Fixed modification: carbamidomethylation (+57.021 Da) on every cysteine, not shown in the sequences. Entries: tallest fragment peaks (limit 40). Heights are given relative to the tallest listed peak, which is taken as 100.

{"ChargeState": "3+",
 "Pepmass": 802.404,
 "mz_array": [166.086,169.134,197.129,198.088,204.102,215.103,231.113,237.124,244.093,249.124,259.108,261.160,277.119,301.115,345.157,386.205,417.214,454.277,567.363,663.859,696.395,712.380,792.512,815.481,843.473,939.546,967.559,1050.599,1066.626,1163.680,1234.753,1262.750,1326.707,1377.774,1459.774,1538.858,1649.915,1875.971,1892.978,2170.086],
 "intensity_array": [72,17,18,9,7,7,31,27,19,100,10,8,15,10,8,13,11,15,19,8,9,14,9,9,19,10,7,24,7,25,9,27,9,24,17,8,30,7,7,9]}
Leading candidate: EFPVTRLPKEEIVDTNGAGDAF (probable)
Calculated mass: 2404.1911 Da | Explained intensity: 57% | Organism: Caenorhabditis elegans | Neutral mass: 2404.190 Da | Cleavage: one end was not made by the enzyme
Assigned peaks: y1+ = 166.086 | internal PV-CO = 169.134 | internal PV = 197.129 | internal VD = 215.103 | y2+ = 237.124 | internal AGD = 244.093 | a2+ = 249.124 | b2-H2O+ = 259.108 | b2+ = 277.119 | internal GAGD = 301.115 | internal PVTR = 454.277 | internal PVTRL = 567.363 | b11++ = 663.859 | internal PKEEIV = 696.395 | b6-H2O+ = 712.380 | a7+ = 815.481 | b7+ = 843.473 | b11+ = 1326.707 | b13+ = 1538.858

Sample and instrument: The biological material was derived from Caenorhabditis elegans. Sample conditions: strain: syp-4::ha(ie29); gfp::cosa-1(meIs8); genotype: HA-tagged SYP-4, GFP-tagged COSA-1; material: meiotic nuclei from germline; time: young adult (48 hours after L1); medium: peptone-enriched nematode growth medium with E. coli OP50; treatment: bait: anti-HA antibody (SYP-4::HA); extract: anti-HA immunoprecipitation, in-gel digestion. The digestion used chymotrypsin.